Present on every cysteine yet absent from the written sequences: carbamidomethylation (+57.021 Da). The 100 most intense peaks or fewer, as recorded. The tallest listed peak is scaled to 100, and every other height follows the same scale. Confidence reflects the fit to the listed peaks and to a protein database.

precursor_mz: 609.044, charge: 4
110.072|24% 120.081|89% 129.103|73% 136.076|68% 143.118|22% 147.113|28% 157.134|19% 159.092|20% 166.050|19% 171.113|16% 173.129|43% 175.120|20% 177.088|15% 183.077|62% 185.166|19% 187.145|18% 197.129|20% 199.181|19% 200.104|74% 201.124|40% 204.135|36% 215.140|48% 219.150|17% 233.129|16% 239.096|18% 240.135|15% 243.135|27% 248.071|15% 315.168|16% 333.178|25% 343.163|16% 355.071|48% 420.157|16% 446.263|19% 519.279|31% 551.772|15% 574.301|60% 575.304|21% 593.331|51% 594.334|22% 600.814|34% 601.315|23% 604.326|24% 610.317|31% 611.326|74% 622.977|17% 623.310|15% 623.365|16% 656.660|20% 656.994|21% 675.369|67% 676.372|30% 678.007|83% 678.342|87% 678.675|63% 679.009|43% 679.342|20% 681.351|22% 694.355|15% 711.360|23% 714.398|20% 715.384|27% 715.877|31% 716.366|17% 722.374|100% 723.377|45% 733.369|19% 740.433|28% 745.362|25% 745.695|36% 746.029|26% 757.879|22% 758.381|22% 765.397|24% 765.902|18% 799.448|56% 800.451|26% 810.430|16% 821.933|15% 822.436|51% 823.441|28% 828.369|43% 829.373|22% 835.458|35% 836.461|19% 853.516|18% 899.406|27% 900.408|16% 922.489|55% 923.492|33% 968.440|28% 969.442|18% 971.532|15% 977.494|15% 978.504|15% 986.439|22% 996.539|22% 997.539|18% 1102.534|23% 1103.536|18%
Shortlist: {"AQSDPYEKPMAIYEVHPGSWK": "firm, 99%"}
Modified residues: none; Elemental formula: C111H161N27O33S; Theoretical neutral mass: 2432.1471 Da; Cleavages seen: 9 of 20; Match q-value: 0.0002; Order not fixed by the main ion series: A1-Q2, S3-D4, P5-E7, P9-I12, Y13-E14, P17-W20
What each peak is: 678.342 y(17)+++ iso1, 678.007 y(17)+++, 200.104 b(2), 129.103 y(1)-H2O, 136.076 immonium Y, 678.675 y(17)+++ iso2, 183.077 b(2)-NH3, 574.301 y(5), 679.009 y(17)+++ iso3, 745.695 y(19)+++ iso1, 147.113 y(1), 746.029 y(19)+++ iso2, 745.362 y(19)+++, 110.072 immonium H, 1102.534 y(9), 711.360 y(6), 758.381 y(13)++ iso1, 757.879 y(13)++, 575.304 y(5) iso1, 159.092 immonium W, 1103.536 y(9) iso1, 810.430 y(7), 551.772 y(9)++, 821.933 y(14)++

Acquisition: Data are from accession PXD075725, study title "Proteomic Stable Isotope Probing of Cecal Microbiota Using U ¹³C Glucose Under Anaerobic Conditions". Experimental condition: organism: mouse cecal microbiota; treatment: 100% U-13C glucose labelling; medium: deoxygenated M9 medium with 0.3 g/L sodium thioglycolate; setting: anaerobic incubation. The protease here was trypsin. Instrument: Orbitrap Fusion Lumos; fragmentation: HCD.